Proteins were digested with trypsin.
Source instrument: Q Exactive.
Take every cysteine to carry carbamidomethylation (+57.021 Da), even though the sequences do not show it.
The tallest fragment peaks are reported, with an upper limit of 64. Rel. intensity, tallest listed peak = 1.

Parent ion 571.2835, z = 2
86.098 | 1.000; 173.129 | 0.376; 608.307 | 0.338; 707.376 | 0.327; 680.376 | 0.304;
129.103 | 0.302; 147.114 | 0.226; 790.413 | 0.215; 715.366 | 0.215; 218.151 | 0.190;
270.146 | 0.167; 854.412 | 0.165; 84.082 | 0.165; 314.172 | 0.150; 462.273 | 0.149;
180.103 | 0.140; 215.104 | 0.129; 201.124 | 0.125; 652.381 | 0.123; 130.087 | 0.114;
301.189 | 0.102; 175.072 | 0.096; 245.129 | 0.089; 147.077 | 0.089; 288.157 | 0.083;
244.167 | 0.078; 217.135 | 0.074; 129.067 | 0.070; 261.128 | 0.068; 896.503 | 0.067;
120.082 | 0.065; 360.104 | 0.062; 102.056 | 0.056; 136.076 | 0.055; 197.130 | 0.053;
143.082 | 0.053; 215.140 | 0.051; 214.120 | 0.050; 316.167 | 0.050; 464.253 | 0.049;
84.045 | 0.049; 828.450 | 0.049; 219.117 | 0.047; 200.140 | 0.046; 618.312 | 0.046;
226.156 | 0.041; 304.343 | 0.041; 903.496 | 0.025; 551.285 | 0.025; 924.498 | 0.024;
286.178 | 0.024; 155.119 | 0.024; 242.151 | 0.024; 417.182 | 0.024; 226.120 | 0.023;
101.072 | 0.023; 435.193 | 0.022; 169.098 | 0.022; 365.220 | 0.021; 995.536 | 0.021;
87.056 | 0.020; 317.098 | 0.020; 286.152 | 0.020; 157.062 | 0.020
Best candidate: SSIM[Oxidation]VGSYGPK
Conf.: very high, 99%
Also possible: none in contention
Modified residues: oxidation on M4; Formula: C49H80N12O17S; Theoretical neutral mass: 1140.5485 Da; Bond coverage: 9 of 10
Fragment assignments: 84.082 [imm(K-NH3)], 86.098 [imm(L/I)], 129.103 [y1-H2O], 130.087 [y1-NH3], 136.076 [imm(Y)], 147.077 [a2], 147.114 [y1], 157.062 [b2-H2O], 173.129 [int(SI-CO)], 175.072 [b2], 201.124 [int(SI)], 226.156 [y2-H2O], 244.167 [y2], 261.128 [int(IM[Oxidation])], 270.146 [b3-H2O], 288.157 [b3], 301.189 [y3], 417.182 [b4-H2O], 435.193 [b4], 464.253 [y4], 551.285 [y5], 608.307 [y6], 707.376 [y7], 790.413 [y8-CH4SO], 854.412 [y8], 903.496 [y9-CH4SO]